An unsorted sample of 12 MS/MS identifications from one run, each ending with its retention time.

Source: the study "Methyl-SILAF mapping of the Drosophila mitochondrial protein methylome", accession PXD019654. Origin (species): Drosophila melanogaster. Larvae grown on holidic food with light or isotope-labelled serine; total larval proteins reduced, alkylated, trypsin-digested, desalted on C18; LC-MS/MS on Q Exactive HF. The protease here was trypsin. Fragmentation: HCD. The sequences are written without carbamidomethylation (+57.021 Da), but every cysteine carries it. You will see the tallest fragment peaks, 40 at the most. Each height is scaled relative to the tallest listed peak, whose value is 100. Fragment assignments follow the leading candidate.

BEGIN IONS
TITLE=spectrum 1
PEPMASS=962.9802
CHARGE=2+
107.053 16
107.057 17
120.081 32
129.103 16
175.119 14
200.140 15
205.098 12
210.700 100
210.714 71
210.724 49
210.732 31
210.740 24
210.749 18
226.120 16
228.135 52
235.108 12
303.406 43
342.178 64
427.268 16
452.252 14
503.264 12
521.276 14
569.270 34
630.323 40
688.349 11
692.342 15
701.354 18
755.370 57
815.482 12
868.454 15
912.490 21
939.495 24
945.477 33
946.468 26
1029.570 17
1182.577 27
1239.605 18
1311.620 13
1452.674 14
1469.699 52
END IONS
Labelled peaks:
- 175.12: y1
- 569.27: y5
- 755.37: y7
- 868.45: y8
- 939.50: y9
- 1182.58: y11
- 1311.62: y12
- 1469.70: y14
- 228.14: b2
- 1452.67: y14-NH3
- 200.14: a2
Hits:
* LNDIGTENEAISVSGSYR	90%
Elution time: 87.9 minutes

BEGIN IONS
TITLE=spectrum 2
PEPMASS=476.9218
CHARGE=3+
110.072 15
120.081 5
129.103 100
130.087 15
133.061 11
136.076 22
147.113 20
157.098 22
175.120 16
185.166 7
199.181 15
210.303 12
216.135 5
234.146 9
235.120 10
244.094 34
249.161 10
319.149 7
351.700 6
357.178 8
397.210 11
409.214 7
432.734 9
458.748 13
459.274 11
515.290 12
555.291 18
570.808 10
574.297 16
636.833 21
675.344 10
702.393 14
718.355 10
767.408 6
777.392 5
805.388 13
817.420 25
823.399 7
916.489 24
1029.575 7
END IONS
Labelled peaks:
- 175.12: y1
- 459.27: y4
- 574.30: y5
- 702.39: y6
- 351.70: y6++
- 817.42: y7
- 409.21: y7++
- 916.49: y8
- 458.75: y8++
- 1029.58: y9
- 515.29: y9++
- 636.83: y11++
- 157.10: b2
- 570.81: y10-NH3++
- 129.10: a2
- 244.09: DQ internal
- 357.18: DQI internal
Hits:
* GVDQIVDKDNGIR	99%
Elution time: 71.0 minutes

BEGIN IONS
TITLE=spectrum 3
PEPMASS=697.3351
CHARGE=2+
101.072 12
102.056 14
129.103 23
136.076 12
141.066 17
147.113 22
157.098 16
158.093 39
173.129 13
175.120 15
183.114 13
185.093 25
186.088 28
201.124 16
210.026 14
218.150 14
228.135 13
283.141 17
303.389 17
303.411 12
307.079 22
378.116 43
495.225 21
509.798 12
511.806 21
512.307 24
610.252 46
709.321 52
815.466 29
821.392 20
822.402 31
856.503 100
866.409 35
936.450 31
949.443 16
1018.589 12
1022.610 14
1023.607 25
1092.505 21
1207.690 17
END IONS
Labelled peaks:
- 147.11: y1
- 495.23: y4
- 610.25: y5
- 709.32: y6
- 822.40: y7
- 936.45: y8
- 201.12: b2
- 129.10: y1-H2O
- 183.11: b2-H2O
- 173.13: a2
- 101.07: Q immonium
- 102.06: E immonium
Hits:
* LSEQNLVDCSTK	99%
Elution time: 72.6 minutes

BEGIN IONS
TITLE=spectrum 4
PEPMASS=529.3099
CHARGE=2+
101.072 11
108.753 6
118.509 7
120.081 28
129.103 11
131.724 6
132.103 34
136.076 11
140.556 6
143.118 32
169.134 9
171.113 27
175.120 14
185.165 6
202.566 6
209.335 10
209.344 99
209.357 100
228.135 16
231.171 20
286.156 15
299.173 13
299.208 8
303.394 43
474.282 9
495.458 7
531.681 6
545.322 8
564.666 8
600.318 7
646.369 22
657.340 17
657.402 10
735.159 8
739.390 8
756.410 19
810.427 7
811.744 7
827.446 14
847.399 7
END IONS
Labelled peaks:
- 132.10: y1
- 231.17: y2
- 171.11: b2
- 299.17: b3
- 600.32: b6
- 657.34: b7
- 756.41: b8
- 827.45: b9
- 739.39: b8-NH3
- 810.43: b9-NH3
- 143.12: a2
- 228.14: GLG internal
- 101.07: Q immonium
Hits:
* IGQMGLGVAVL	99%
Elution time: 129.1 minutes

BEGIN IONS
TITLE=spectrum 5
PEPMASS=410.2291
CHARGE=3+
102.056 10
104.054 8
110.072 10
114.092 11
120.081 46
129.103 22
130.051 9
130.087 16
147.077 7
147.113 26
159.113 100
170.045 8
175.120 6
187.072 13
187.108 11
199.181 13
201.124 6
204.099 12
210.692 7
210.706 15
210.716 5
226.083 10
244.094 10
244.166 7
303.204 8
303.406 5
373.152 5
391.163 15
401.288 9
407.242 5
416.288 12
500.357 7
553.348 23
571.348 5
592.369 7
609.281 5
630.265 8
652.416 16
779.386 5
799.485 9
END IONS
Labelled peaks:
- 147.11: y1
- 303.20: y3
- 416.29: y4
- 553.35: y5
- 652.42: y6
- 799.49: y7
- 187.11: b2
- 129.10: y1-H2O
- 130.09: y1-NH3
- 159.11: a2
- 226.08: EN-H2O internal
- 244.09: EN internal
- 373.15: ENF-H2O internal
- 391.16: ENF internal
- 407.24: VHLG internal
- 102.06: E immonium
- 110.07: H immonium
- 120.08: F immonium
Hits:
* SVENFVHLGVK	99%
Elution time: 92.0 minutes

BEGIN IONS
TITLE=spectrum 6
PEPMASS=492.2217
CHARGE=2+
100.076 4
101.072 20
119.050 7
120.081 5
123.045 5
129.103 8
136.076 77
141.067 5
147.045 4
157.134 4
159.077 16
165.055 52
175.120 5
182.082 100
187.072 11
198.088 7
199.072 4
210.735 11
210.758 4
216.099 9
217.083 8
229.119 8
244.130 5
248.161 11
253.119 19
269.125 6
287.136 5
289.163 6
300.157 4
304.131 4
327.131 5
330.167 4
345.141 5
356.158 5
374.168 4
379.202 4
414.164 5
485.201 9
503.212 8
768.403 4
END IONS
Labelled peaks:
- 182.08: y1
- 253.12: y2
- 159.08: b2
- 287.14: b3
- 374.17: b4
- 503.21: b5
- 141.07: b2-H2O
- 269.13: b3-H2O
- 356.16: b4-H2O
- 485.20: b5-H2O
- 187.07: DA internal
- 198.09: SQ-H2O internal
- 199.07: SE-H2O internal
- 216.10: SQ internal
- 217.08: SE internal
- 229.12: ID internal
- 300.16: IDA internal
- 327.13: QSE-H2O internal
- 330.17: SEI internal
- 345.14: QSE internal
- 101.07: Q immonium
- 136.08: Y immonium
Hits:
* ASQSEIDAY	99%
Elution time: 68.4 minutes

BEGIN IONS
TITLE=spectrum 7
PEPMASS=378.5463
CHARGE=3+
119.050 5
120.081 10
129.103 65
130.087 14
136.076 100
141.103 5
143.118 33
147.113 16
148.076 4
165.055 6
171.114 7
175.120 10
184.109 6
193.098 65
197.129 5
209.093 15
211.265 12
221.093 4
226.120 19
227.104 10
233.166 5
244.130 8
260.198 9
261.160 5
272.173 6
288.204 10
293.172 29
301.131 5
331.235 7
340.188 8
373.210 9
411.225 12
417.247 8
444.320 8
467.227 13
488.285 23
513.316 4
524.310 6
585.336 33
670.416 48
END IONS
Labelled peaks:
- 147.11: y1
- 260.20: y2
- 331.24: y3
- 444.32: y4
- 670.42: y6
- 221.09: b2
- 129.10: y1-H2O
- 130.09: y1-NH3
- 193.10: a2
- 209.09: PE-H2O internal
- 227.10: PE internal
- 244.13: DK internal
- 340.19: PEL internal
- 411.23: PELA internal
- 524.31: PELAL internal
- 136.08: Y immonium
Hits:
* GYDKPELALK	99%
Elution time: 71.1 minutes

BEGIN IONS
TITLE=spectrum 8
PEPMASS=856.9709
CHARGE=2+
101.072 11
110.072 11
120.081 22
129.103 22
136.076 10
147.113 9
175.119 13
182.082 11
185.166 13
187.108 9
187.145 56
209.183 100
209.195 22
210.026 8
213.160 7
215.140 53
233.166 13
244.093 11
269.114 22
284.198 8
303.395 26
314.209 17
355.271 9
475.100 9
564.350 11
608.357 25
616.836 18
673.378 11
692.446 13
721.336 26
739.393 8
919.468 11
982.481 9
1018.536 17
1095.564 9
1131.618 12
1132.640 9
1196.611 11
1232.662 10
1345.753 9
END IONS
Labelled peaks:
- 182.08: y1
- 269.11: y2
- 215.14: b2
- 314.21: b3
- 564.35: b5
- 692.45: b6
- 1232.66: b11
- 616.84: b11++
- 1345.75: b12
- 673.38: b12++
- 187.15: a2
- 110.07: H immonium
- 136.08: Y immonium
Hits:
* TIVLHKPAENEIVSY	99%
Elution time: 88.5 minutes

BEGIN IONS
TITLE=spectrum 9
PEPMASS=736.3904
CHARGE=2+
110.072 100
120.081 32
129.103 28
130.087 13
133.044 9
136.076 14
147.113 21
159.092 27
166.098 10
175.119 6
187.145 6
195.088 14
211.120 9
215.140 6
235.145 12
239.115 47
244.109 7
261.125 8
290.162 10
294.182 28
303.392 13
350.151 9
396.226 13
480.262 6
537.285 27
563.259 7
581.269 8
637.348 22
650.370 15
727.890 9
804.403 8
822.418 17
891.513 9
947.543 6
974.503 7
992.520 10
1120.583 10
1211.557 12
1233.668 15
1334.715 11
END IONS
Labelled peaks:
- 147.11: y1
- 294.18: y2
- 480.26: y3
- 537.29: y4
- 650.37: y5
- 891.51: y7
- 1120.58: y9
- 1233.67: y10
- 1334.72: y11
- 239.12: b2
- 581.27: b5
- 822.42: b7
- 992.52: b9
- 129.10: y1-H2O
- 130.09: y1-NH3
- 563.26: b5-H2O
- 804.40: b7-H2O
- 974.50: b9-H2O
- 211.12: a2
- 187.15: TL-CO internal
- 215.14: TL internal
- 244.11: GW internal
- 110.07: H immonium
- 120.08: F immonium
- 159.09: W immonium
Hits:
* HTLNDLQIGWFK	99%
Elution time: 119.2 minutes

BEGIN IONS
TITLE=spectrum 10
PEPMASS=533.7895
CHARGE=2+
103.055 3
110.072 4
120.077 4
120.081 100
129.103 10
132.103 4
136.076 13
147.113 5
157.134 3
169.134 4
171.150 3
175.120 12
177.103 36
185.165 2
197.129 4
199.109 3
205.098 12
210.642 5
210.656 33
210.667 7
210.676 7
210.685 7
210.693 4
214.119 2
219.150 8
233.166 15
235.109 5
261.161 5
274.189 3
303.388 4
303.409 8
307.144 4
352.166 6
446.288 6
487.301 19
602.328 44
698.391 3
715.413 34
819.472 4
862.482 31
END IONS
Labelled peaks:
- 175.12: y1
- 274.19: y2
- 487.30: y4
- 602.33: y5
- 715.41: y6
- 862.48: y7
- 205.10: b2
- 352.17: b3
- 698.39: y6-NH3
- 177.10: a2
- 214.12: NV internal
- 233.17: FI-CO internal
- 261.16: FI internal
- 120.08: F immonium
Hits:
* GFFIDNVVR	99%
Elution time: 112.0 minutes

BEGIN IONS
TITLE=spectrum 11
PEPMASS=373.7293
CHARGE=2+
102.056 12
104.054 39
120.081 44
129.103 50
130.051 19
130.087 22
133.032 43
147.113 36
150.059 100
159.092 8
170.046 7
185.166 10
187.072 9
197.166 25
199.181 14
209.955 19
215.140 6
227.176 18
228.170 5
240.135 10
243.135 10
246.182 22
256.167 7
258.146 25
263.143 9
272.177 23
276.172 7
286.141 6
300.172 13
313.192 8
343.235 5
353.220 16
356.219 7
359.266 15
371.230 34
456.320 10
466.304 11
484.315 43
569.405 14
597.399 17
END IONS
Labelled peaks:
- 150.06: y1
- 263.14: y2
- 258.15: b3
- 371.23: b4
- 484.32: b5
- 597.40: b6
- 240.14: b3-H2O
- 353.22: b4-H2O
- 466.30: b5-H2O
- 343.24: a4
- 456.32: a5
- 569.41: a6
- 104.05: M immonium
Hits:
* TGVLILM	90%
Elution time: 98.9 minutes

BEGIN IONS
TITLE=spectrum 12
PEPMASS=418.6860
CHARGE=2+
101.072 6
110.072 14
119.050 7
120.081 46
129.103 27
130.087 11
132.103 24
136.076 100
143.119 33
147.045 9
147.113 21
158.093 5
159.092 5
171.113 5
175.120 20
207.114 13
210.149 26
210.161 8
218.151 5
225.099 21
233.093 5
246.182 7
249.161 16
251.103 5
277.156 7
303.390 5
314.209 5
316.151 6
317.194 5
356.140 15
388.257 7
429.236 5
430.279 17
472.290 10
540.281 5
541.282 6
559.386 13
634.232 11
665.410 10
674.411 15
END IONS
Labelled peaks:
- 132.10: y1
- 225.10: b2
- 356.14: b3
- 634.23: b5
- 251.10: b4-H2O++
- 110.07: H immonium
- 136.08: Y immonium
Hits:
* SHMYDAL	85%
Elution time: 75.7 minutes